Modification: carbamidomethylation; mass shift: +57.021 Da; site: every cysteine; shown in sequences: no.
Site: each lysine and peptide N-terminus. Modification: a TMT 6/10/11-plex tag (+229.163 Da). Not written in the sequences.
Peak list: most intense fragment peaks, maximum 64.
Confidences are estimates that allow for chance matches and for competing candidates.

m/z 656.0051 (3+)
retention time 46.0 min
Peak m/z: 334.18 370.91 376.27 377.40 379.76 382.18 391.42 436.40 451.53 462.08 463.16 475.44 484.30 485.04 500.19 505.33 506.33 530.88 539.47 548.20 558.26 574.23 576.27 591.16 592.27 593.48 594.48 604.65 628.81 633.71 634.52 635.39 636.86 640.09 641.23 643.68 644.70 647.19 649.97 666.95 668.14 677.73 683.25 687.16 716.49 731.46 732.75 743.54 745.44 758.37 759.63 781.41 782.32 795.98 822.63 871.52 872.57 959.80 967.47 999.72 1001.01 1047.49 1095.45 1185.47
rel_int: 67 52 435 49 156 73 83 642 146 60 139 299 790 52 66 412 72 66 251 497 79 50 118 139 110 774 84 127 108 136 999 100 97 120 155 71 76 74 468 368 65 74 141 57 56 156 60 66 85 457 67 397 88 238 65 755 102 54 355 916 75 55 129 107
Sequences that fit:
  DVNEAIQWM[Oxidation]EEK 99%
PTMs: oxidation on M9; Calculated monoisotopic mass: 1964.9919 Da; Bonds covered: 8 of 11; Protein: Spectrin alpha chain, erythrocytic 1 (Spta1, P08032); Location: 270-281; Organism: Mus musculus; Observed mass: 1964.993 Da; Order taken from the database: D1-N3, E4-A5
Marked peaks:
m/z 376.27: y1
m/z 505.33: y2
m/z 634.52: y3
m/z 781.41: y4
m/z 391.42: y4^2+
m/z 967.47: y5
m/z 484.30: y5^2+
m/z 1095.45: y6
m/z 548.20: y6^2+
m/z 604.65: y7^2+
m/z 558.26: b3
m/z 758.37: b5
m/z 379.76: b5^2+
m/z 871.52: b6
m/z 436.40: b6^2+
m/z 500.19: b7^2+
m/z 593.48: b8^2+
m/z 666.95: b9^2+
m/z 731.46: b10^2+
m/z 795.98: b11^2+
m/z 539.47: y6-H2O^2+
m/z 649.97: p-H2O^3+
m/z 377.40: y1 isotope
m/z 506.33: y2 isotope
m/z 635.39: y3 isotope
m/z 782.32: y4 isotope
m/z 872.57: b6 isotope

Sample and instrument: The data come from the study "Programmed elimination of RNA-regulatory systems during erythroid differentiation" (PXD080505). The study's record names Homo sapiens and Mus musculus. The study asks how the CTLH (GID) ubiquitin ligase complex, directed by YPEL5, eliminates RNA-regulatory proteins during late erythropoiesis. These runs are the 12 basic reversed-phase fractions of one TMT-multiplexed proteomics experiment on sorted blood reticulocytes, apparently comparing mice deficient in UBE2H or MAEA (CTLH pathway components) with controls. Recorded for this sample: material: sorted blood reticulocytes; method: TMT multiplexed, SPS-MS3 with FAIMS; fraction: BPRP fraction 09. The proteins had been digested by trypsin. Fragmented by CID. The fragment scans are low resolution (about ±0.5 m/z).